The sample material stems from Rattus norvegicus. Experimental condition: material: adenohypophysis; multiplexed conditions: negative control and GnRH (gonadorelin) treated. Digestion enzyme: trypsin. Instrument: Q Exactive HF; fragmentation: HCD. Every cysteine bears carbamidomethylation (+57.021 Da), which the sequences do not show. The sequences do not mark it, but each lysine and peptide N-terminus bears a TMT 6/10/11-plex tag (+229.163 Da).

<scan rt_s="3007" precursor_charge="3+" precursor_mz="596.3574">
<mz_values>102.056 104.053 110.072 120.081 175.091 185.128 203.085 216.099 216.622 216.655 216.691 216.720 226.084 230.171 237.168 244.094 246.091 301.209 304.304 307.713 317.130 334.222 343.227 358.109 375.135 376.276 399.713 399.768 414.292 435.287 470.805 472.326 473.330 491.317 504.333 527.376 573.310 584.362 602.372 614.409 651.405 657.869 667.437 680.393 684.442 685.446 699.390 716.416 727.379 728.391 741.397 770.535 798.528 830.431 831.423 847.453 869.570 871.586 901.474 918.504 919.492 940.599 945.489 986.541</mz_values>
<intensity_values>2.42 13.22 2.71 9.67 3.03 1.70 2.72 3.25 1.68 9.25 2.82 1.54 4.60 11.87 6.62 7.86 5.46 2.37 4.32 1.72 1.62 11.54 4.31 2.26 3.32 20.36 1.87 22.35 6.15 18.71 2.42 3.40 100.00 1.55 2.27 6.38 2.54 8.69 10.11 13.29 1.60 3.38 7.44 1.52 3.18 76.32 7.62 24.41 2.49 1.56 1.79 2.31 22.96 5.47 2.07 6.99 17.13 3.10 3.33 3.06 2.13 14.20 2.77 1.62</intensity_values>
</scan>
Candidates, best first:
#1 AILSAIAAMNEPK, probability 99%
PTMs: only the fixed ones; Calculated mass: 1786.0428 Da; Precursor error: +4.2 ppm; Explained intensity: 76%; Cleavages seen: 12 of 12; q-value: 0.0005; Taxon: Rattus norvegicus; Order not shown by the fragments: none
Assigned peaks: 102.056 [imm(E)] | 104.053 [imm(M)] | 175.091 [int(AM-CO)] | 185.128 [int(AI)] | 203.085 [int(AM)] | 216.099 [int(NE-CO)] | 226.084 [int(NE-H2O)] | 230.171 [tag ion] | 237.168 [y2++] | 244.094 [int(NE)] | 246.091 [int(MN)] | 301.209 [b1] | 317.130 [int(AMN)] | 375.135 [int(MNE)] | 376.276 [y1] | 414.292 [b2] | 473.330 [y2] | 527.376 [b3] | 584.362 [y3-H2O] | 602.372 [y3] | 614.409 [b4] | 667.437 [b5-H2O] | 685.446 [b5] | 699.390 [y4-NH3] | 716.416 [y4] | 770.535 [a6] | 798.528 [b6] | 830.431 [y5-NH3] | 847.453 [y5] | 869.570 [b7] | 901.474 [y6-NH3] | 940.599 [b8]